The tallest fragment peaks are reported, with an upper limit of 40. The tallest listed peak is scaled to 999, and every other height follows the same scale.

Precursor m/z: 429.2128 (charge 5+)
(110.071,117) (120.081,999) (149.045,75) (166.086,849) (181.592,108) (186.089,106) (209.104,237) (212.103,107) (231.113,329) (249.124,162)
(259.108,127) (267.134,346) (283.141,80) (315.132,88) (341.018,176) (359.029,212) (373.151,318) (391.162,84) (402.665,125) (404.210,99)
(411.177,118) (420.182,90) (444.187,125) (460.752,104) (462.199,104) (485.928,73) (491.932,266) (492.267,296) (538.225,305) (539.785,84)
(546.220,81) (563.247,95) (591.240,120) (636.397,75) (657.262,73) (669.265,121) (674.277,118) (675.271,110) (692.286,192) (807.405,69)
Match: AHVDDMPNALSALSDLHAHK
Confidence: strong
Molecular formula: C91H144N28O30S
Precursor error: -2.2 ppm
Matched intensity: 26%
Backbone bonds with an ion: 8 of 19
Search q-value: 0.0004
From protein: Hemoglobin subunit alpha (HBA1, P69905)
Location: 72-91
Measured neutral mass: 2141.028 Da
Stretches of unproven order: A1-H2, V3-D4, P7-L10, S11-A12, S14-L16, H17-K20
Marked peaks:
mz,ion
110.07,imm(H)
209.10,b(2)
212.10,b(4)++
283.14,internal PNA
404.21,y(7)++
460.75,y(8)++
491.93,y(14)+++
492.27,y(4)
538.23,b(5)
539.79,y(10)++
669.27,b(6)
807.41,y(7)

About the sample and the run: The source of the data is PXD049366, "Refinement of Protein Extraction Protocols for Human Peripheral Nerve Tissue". The biological source of the sample is Homo sapiens. Cleavage enzyme: trypsin. These are HCD spectra acquired on Orbitrap Eclipse.